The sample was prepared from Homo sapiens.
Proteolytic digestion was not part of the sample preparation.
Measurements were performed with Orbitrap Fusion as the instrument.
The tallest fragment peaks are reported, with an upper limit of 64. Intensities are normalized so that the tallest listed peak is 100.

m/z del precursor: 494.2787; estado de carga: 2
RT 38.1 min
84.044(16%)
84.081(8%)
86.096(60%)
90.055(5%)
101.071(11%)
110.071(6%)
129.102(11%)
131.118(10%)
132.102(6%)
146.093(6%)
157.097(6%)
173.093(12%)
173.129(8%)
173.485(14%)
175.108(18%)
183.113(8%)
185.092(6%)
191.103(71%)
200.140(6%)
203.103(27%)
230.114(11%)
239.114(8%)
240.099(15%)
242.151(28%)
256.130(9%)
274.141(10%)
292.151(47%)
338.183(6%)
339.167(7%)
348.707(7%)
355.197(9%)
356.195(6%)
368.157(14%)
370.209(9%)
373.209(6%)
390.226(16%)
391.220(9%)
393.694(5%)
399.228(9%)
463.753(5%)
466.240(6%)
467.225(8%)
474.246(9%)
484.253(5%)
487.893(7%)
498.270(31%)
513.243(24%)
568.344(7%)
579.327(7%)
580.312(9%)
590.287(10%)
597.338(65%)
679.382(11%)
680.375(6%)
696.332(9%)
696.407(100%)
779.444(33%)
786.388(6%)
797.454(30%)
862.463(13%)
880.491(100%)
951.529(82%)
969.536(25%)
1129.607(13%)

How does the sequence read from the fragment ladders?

The precursor ion at m/z 494.2787 carries charge 2+, so its neutral mass is 986.543 Da.

y ions in order from the C-terminus, measured from water plus a proton (19.018):
y1 90.055: +71.037 = A
y2 191.103: +101.048 = T
y3 292.151: +101.048 = T
y4 391.220: +99.069 = V
Last y ion to whole peptide (MH+): 596.33 = a gap, left open

The b series is read from the N-terminus and starts from a proton (1.007):
b2 242.151: +241.144 = a gap (could be L/I + Q, in either order)
b3 370.209: +128.058 = Q
b4 498.270: +128.061 = Q
b5 597.338: +99.068 = V
b6 696.407: +99.069 = V
b7 797.454: +101.047 = T
Whole peptide (MH+, less water) minus the last b ion: 172.09 = a gap (could be A + T, in either order)

Reading, N- to C-terminus: [241.144]QQVVTTA (unresolved stretches are given as masses).

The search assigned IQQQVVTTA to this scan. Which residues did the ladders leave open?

IQ accounts for the 241.144 gap (calc. 241.143).
The whole peptide comes to 986.540 Da, against 986.543 measured.

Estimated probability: 0.99
Annotation:
immonium Q-NH3	84.044
immonium L/I	86.096
y1	90.055
immonium Q	101.071
y2-H2O	173.093
int TT-CO	175.108
int TT-H2O	185.092
y2	191.103
int TT	203.103
b2	242.151
y3-H2O	274.141
y3	292.151
int QQV	356.195
b3	370.209
y4-H2O	373.209
y4	391.220
int QQQV	484.253
b4	498.270
b5-H2O	579.327
b5-NH3	580.312
b5	597.338
b6-NH3	679.382
b6	696.407
b7-H2O	779.444
b7	797.454
b8-H2O	880.491